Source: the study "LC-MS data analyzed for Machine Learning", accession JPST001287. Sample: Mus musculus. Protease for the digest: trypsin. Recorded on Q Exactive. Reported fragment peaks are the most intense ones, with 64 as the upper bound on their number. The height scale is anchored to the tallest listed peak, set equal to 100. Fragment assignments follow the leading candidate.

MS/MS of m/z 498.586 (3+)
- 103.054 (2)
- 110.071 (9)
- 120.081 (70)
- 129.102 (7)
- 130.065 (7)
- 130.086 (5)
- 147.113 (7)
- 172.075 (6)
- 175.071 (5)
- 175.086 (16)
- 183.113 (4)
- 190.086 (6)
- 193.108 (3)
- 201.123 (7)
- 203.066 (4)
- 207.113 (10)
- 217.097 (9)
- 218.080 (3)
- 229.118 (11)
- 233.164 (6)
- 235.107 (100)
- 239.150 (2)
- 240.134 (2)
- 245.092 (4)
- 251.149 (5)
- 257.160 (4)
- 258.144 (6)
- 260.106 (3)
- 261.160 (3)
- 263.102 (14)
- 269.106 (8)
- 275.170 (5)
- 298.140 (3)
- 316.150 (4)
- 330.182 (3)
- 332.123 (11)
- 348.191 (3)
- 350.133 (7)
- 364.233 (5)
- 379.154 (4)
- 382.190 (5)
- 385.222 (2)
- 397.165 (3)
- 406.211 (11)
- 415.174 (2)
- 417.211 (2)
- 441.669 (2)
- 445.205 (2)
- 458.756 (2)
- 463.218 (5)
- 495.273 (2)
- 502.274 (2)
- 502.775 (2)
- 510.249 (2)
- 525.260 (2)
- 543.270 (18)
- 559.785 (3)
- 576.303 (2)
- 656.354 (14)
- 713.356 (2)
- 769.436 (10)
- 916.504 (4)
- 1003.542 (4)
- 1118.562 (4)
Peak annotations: y1 (147.113) | y2 (275.170) | y3 (406.211) | y4 (543.270) | y5 (656.354) | y6 (769.436) | y6++ (385.222) | y7 (916.504) | y7++ (458.756) | y8 (1003.542) | y8++ (502.274) | y9 (1118.562) | y9++ (559.785) | b2 (263.102) | y1-H2O (129.102) | y1-NH3 (130.086) | y2-H2O (257.160) | y2-NH3 (258.144) | y4-H2O (525.260) | b2-H2O (245.092) | a2 (235.107) | a3 (348.191) | int DS-CO (175.071) | int ID-CO (201.123) | int DS (203.066) | int ID (229.118) | int FI-CO (233.164) | int IH (251.149) | int MQ (260.106) | int FI (261.160) | int HM (269.106) | int IDS-H2O (298.140) | int IDS (316.150) | int DSF-H2O (332.123) | int DSF (350.133) | int LIH (364.233) | int IHM (382.190) | int HMQ (397.165) | int FIDS (463.218) | int LIHM (495.273) | int IHMQ (510.249) | H immonium (110.071) | F immonium (120.081) | y8++ isotope (502.775)
Suggested sequence: DFIDSFLIHMQK
ID confidence: 0.99
Other contenders: none in contention
Modified residues: none | Calculated mass: 1492.7384 Da | Backbone bonds with an ion: 10 of 11 | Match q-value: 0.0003 | Protein: Cytochrome P450 2A12 (Cyp2a12, P56593) | Location: 265-276